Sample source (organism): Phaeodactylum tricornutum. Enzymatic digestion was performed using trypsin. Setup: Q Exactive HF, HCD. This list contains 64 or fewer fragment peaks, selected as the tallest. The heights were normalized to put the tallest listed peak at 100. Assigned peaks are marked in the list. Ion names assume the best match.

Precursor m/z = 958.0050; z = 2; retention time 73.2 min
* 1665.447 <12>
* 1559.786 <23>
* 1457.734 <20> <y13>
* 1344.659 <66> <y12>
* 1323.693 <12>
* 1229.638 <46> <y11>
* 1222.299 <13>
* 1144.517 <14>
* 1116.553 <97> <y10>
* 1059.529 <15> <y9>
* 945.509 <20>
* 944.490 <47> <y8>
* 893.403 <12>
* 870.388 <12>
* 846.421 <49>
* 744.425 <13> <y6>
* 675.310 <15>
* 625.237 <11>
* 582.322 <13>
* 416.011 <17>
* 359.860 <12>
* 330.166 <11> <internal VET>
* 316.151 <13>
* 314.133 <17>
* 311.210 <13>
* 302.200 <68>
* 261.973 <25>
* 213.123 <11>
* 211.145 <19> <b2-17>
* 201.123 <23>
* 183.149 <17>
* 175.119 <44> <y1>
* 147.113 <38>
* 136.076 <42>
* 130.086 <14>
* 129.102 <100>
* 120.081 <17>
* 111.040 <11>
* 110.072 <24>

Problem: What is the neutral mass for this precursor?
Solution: In daltons, 1913.995, from (m/z − 1.00728) × 2.

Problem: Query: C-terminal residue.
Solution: Arginine, i.e. R.

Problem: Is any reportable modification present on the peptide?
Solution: No, none to report.

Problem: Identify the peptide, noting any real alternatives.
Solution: KVETIDIGDAEIEEVVR
Confidence in the match: 0.99

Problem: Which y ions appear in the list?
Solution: y1, y6, y8, y9, y10, y11, y12 and y13.